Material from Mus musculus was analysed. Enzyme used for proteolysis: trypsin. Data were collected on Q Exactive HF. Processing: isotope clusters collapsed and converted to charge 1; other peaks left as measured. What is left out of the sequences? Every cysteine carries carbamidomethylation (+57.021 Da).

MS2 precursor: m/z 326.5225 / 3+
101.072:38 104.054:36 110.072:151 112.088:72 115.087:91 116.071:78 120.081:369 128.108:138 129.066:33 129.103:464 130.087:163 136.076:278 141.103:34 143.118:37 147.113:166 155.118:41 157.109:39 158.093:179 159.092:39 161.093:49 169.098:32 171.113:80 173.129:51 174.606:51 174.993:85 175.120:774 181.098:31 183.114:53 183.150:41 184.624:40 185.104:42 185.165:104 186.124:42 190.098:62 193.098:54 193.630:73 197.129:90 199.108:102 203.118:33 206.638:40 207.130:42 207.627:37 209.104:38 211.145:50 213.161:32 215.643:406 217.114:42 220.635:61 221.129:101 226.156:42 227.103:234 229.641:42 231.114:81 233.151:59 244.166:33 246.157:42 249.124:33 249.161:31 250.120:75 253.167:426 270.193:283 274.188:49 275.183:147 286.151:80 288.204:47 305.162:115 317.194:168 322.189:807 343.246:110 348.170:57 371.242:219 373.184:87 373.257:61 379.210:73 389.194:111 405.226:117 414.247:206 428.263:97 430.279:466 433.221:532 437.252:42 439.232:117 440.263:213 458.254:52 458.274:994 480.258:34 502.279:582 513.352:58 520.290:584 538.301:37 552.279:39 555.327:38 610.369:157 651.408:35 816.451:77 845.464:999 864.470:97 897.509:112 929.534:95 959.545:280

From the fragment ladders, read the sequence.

Neutral mass 976.546 Da (precursor m/z 326.5225, 3+).

y-ion ladder, read starting at the C-terminus, from H2O plus a proton (19.018):
y1 175.120: +156.102 = R
y2 322.189: +147.069 = F
y4 520.290: +198.101 = a gap that could be P + T
y(n) 864.470: +344.180 = unidentified residues
MH+ - last y ion: 113.08 = L/I

b series, read from the N-terminus, beginning at a proton (1.007):
b2 270.193: +269.186 = a gap that could be L/I + R
b3 371.242: +101.049 = T
b4 458.274: +87.032 = S
b5 555.327: +97.053 = P
Step from the final b ion to the whole peptide (MH+ - H2O): 404.22 = unidentified residues

The complement of y 864.470 lies 156.10 from b 270.193: R
The complement of y 322.189 lies 101.04 from b 555.327: T

With a calculated mass of 976.545 Da, IRTSPTFR is the matched peptide. The masses do not tell L from I, so that choice is not read from the ladders.

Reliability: 99%
Assigned peaks:
m/z 112.088: imm(R-NH3)
m/z 120.081: imm(F)
m/z 157.109: y1-H2O
m/z 158.093: y1-NH3
m/z 171.113: internal PT-CO
m/z 175.120: y1
m/z 181.098: internal PT-H2O
m/z 186.124: b3²⁺
m/z 199.108: internal PT
m/z 203.118: y3-H2O²⁺
m/z 220.635: b4-H2O²⁺
m/z 221.129: b4-NH3²⁺
m/z 229.641: b4²⁺
m/z 231.114: internal TF-H2O
m/z 249.124: internal TF
m/z 253.167: b2-NH3
m/z 270.193: b2
m/z 305.162: y2-NH3
m/z 322.189: y2
m/z 343.246: a3
m/z 371.242: b3
m/z 405.226: y3-H2O
m/z 430.279: a4
m/z 440.263: b4-H2O
m/z 458.274: b4
m/z 502.279: y4-H2O
m/z 520.290: y4
m/z 538.301: b5-NH3
m/z 555.327: b5
m/z 864.470: y7